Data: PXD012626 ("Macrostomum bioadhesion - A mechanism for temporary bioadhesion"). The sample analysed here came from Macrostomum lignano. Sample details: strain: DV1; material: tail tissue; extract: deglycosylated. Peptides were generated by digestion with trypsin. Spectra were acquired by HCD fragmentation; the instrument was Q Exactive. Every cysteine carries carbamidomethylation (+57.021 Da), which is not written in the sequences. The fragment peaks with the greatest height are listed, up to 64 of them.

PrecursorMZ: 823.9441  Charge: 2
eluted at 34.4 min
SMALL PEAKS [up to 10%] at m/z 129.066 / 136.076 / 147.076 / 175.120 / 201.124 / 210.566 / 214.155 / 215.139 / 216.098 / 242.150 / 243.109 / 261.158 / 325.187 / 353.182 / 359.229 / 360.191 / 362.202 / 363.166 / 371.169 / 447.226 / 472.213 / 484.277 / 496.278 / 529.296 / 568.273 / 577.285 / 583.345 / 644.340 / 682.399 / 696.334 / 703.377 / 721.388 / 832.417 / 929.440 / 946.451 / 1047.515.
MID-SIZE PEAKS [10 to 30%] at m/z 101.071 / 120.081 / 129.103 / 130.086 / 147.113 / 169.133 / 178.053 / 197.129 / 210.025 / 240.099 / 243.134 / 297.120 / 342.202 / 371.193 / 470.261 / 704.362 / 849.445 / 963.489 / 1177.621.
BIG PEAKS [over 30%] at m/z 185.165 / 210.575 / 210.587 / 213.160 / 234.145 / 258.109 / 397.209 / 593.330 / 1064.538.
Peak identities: y1 +K (147.113), y2 +S (234.145), y3 +Y (397.209), y4 +V (496.278), y5 +P (593.330), y6 +Q (721.388), y7 +Q (849.445), y8 +N (963.489), y9 +T (1064.538), y10 +L (1177.621), b2 +VL (213.160), b3 +E (342.202), b4 +Q (470.261), b5 +L (583.345), y1-H2O (129.103), y1-NH3 (130.086), y6-H2O (703.377), y6-NH3 (704.362), y7-NH3 (832.417), y9-NH3 (1047.515), y11-H2O^2 (644.340), a2 (185.165), int(PV-CO) (169.133), int(PV) (197.129), int(QL-CO) (214.155), int(LT) (215.139), int(TN) (216.098), int(EQ-H2O) (240.099), int(QL) (242.150), int(NQ) (243.109), int(LE) (243.134), int(EQ) (258.109), int(QPV) (325.187), int(LEQ-H2O) (353.182), int(PVY) (360.191), int(NQQ) (371.169), int(LEQ) (371.193), int(PVYS) (447.226), int(TNQQ) (472.213), int(LEQL) (484.277), immonium Q (101.071), immonium Y (136.076)
Plausible peptides:
* VLEQLTNQQPVYSK	almost certain, 99%
Calculated mass: 1645.8675 Da; Explained intensity: 79%; Cleavages seen: 12 of 13; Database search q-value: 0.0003; Order not fixed by the main ion series: V1-L2